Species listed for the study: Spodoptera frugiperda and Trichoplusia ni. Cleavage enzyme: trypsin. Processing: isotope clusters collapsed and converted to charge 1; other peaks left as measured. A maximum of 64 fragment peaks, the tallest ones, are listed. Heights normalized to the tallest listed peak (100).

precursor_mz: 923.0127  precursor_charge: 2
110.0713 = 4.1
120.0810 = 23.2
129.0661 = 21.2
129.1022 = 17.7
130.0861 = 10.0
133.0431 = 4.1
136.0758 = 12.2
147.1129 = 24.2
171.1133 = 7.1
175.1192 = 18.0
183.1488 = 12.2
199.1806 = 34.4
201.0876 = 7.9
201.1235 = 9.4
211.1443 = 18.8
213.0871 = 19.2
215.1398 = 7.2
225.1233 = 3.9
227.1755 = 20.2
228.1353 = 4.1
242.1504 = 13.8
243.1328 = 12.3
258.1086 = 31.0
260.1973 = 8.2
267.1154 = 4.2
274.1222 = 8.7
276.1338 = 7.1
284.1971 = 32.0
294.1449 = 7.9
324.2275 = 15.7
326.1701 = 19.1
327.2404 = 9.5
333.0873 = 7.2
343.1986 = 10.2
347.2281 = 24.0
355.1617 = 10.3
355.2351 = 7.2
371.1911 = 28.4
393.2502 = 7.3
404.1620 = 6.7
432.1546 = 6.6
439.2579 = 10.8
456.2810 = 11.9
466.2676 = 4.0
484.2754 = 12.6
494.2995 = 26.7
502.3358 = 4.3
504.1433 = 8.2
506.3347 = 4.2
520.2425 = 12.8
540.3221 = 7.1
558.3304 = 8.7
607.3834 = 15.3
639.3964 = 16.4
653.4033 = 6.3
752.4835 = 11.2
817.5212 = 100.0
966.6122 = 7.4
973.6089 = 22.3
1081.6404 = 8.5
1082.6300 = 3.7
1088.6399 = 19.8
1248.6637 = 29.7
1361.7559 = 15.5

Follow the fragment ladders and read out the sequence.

Precursor m/z = 923.0127, charge = 2+, neutral mass = 1844.011 Da.

y series from the C-terminal end, starting value H2O + H+ (19.018):
y1 147.1129: +128.0951 = K
y2 260.1973: +113.0844 = L/I
y3 347.2281: +87.0308 = S
y4 494.2995: +147.0714 = F
y5 607.3834: +113.0839 = L/I
y7 817.5212: +210.1378 = possibly L/I + P
y ion 973.6089: +156.0877 = possibly R, or G + V
y ion 1088.6399: +115.0310 = D
y ion 1248.6637: +160.0238 = C(+57.02)
y ion 1361.7559: +113.0922 = L/I
From the last y ion to the whole peptide (MH+): 483.26 = an unresolved gap

Starting from a proton (1.007), the b series reads from the N-terminus:
b2 227.1755: +226.1682 = perhaps L/I + L/I
b3 284.1971: +57.0216 = G
b4 355.2351: +71.0380 = A
b5 484.2754: +129.0403 = E

So far the sequence reads [226.1682 Da]GAELC[Carbamidomethyl]D[156.0877 Da][210.1378 Da]LFSLK, with masses in place of the unread parts. L = Leu or Ile.

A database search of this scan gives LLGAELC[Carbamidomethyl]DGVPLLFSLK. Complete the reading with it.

226.1682: LL, 226.168 by calculation
156.0877: GV, 156.090 by calculation
210.1378: PL, 210.137 by calculation
The peptide's calculated mass is 1844.012 Da.

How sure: 99%
Fragment annotation: {"817.5212": "y7", "199.1806": "a2", "284.1971": "b3", "258.1086": "int. GAE", "1248.6637": "y11", "371.1911": "int. LGAE", "494.2995": "y4", "147.1129": "y1", "347.2281": "y3", "120.0810": "Imm-F", "973.6089": "y9", "129.0661": "int. GA", "227.1755": "b2", "1088.6399": "y10", "211.1443": "int. PL", "129.1022": "y1-H2O", "324.2275": "int. PLL", "1361.7559": "y12", "607.3834": "y5", "242.1504": "int. LGA", "484.2754": "b5", "243.1328": "int. EL", "183.1488": "int. PL-CO", "456.2810": "a5", "130.0861": "y1-NH3", "327.2404": "a4", "201.1235": "int. SL", "558.3304": "int. PLLFS", "274.1222": "int. LC[Carbamidomethyl]", "260.1973": "y2", "201.0876": "int. AE", "333.0873": "int. C[Carbamidomethyl]DG", "215.1398": "int. EL-CO", "355.2351": "b4", "171.1133": "int. LG", "432.1546": "int. C[Carbamidomethyl]DGV", "133.0431": "Imm-C(cam)", "466.2676": "b5-H2O", "225.1233": "int. EL-H2O"}